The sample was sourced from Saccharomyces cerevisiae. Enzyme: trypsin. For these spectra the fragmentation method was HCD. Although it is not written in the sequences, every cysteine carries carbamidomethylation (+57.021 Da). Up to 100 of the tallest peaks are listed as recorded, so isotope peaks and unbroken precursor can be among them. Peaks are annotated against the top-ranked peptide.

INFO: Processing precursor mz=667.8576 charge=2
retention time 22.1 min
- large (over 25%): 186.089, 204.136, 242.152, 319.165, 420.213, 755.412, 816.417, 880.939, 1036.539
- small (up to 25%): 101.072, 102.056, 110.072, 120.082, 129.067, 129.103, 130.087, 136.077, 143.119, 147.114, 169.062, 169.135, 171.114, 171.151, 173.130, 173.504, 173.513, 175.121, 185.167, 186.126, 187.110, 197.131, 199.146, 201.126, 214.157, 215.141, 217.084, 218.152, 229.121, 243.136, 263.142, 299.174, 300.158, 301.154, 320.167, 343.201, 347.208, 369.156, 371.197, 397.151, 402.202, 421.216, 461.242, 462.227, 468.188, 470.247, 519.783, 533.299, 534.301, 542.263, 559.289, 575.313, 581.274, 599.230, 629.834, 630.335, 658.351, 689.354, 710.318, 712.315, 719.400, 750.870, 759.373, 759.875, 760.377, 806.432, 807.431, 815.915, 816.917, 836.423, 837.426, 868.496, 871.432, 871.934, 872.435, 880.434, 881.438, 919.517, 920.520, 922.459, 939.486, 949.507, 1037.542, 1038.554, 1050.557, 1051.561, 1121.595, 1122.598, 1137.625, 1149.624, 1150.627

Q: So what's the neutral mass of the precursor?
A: 1333.701 Da, i.e. (m/z − 1.00728) × 2.

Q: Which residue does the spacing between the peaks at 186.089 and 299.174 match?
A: Spacing 113.085 -> leucine or isoleucine (L/I), residue mass 113.084.

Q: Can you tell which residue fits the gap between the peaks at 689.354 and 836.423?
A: Measured gap 147.069 versus residue mass 147.068: a match to phenylalanine (F).

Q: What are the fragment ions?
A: [(147.11, "y1"), (218.15, "y2"), (462.23, "y4"), (575.31, "y5"), (689.35, "y6"), (836.42, "y7"), (949.51, "y8"), (1036.54, "y9"), (1149.62, "y10"), (186.09, "b2"), (299.17, "b3"), (129.10, "y1-H2O"), (130.09, "y1-NH3"), (201.13, "y2-NH3"), (169.06, "b2-NH3"), (101.07, "imm Q"), (102.06, "imm E"), (120.08, "imm F"), (837.43, "y7 iso1"), (1037.54, "y9 iso1"), (1038.55, "y9 iso2"), (1150.63, "y10 iso1")]

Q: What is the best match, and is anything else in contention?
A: GQISIFNIEDAK (99%)

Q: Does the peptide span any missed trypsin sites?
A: None present.

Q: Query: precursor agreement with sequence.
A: Theoretical m/z 667.8512; mass error +9.6 ppm.